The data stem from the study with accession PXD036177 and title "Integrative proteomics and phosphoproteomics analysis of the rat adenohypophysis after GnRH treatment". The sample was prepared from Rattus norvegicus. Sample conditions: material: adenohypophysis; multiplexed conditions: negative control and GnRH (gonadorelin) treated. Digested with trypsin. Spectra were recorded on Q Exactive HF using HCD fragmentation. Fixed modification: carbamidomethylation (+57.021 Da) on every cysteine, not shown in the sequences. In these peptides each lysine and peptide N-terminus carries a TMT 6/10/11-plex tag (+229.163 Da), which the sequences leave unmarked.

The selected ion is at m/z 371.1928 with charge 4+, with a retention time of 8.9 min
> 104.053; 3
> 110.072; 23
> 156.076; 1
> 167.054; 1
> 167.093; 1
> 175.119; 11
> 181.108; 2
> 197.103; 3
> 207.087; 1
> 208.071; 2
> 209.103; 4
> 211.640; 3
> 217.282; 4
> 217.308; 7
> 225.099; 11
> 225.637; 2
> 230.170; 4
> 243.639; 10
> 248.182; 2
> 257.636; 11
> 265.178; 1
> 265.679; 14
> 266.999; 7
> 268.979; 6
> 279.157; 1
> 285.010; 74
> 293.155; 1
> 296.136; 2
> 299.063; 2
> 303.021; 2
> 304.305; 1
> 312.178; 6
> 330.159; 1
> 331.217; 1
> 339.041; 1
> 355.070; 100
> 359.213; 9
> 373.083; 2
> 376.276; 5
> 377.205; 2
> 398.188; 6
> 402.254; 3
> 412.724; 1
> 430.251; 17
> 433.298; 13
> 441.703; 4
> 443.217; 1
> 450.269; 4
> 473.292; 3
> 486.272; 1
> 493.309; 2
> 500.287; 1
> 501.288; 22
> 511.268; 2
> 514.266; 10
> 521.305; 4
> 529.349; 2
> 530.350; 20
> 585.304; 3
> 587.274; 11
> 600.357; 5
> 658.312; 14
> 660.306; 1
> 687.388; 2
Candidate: EAAVSHAGSMHR (99%)
Modified residues: only the fixed ones
Chemical formula: C58[13C]4H101N20[15N]O19S
Backbone bonds with an ion: 10 of 11
Source protein: Nck-associated protein 1 (Nckap1, P55161)
Organism: Rattus norvegicus
Neutral mass: 1480.742 Da
Residues the ladder does not order: G8-S9
Peak assignments: y1 +R (175.119), y2 +H (312.178), y3 +M (443.217), y5 +GS (587.274), y6 +A (658.312), y7²⁺ +H (398.188), y8²⁺ +S (441.703), b1 +E (359.213), b2 +A (430.251), b3 +A (501.288), b4 +V (600.357), b5 +S (687.388), b6²⁺ +H (412.724), b9-H2O²⁺ (511.268), a1 (331.217), a2 (402.254), a3 (473.292), internal SHA (296.136), imm(M) (104.053), imm(H) (110.072), tag ion (230.170)